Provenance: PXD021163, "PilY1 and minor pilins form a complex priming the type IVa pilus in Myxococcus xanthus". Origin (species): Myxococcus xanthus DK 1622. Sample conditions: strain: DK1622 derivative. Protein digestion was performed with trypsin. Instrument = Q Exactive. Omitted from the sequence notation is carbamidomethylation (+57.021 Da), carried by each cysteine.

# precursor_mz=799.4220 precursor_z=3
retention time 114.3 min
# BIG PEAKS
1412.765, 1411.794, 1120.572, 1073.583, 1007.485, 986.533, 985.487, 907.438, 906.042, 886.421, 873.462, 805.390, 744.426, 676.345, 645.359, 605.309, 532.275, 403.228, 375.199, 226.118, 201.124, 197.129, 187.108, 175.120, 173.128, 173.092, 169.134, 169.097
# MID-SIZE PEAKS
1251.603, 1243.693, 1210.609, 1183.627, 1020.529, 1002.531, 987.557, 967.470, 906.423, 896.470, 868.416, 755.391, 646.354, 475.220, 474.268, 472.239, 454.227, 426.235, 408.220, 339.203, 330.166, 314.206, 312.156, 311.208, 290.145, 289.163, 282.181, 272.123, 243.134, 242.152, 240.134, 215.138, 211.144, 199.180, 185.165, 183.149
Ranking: {"VSLGDVEADVPAGLSLEVLELDR": "99%"}
Modified residues: none
Calculated monoisotopic mass: 2395.2482 Da
Precursor error: -1.7 ppm
Backbone bonds with an ion: 15 of 22
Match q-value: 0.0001
Protein match: RNA polymerase sigma-70 factor, ECF subfamily (MXAN_5101, Q1D268)
Protein positions: 104-126
Species: Myxococcus xanthus
Order not fixed by the main ion series: V1-S2, L3-G4, V6-D9, P11-A12, S15-L16
Peak annotations: [(169.097, "b2-H2O"), (169.134, "int(VP-CO)"), (173.128, "int(SL-CO)"), (175.120, "y1"), (187.108, "b2"), (197.129, "int(VP)"), (201.124, "int(SL)"), (215.138, "int(LE-CO)"), (226.118, "int(PAG)"), (242.152, "int(AGL)"), (243.134, "int(LE)"), (272.123, "int(GDV)"), (282.181, "b3-H2O"), (290.145, "y2"), (312.156, "int(DVP)"), (314.206, "int(LSL)"), (330.166, "int(SLE)"), (339.203, "b4-H2O"), (403.228, "y3"), (426.235, "int(PAGLS)"), (454.227, "b5-H2O"), (472.239, "b5"), (532.275, "y4"), (645.359, "y5"), (744.426, "y6"), (868.416, "b9-H2O"), (873.462, "y7"), (886.421, "b9"), (967.470, "b10-H2O"), (985.487, "b10"), (1020.529, "y19^2"), (1073.583, "y9"), (1210.609, "b13"), (1243.693, "y11"), (1411.794, "y13")]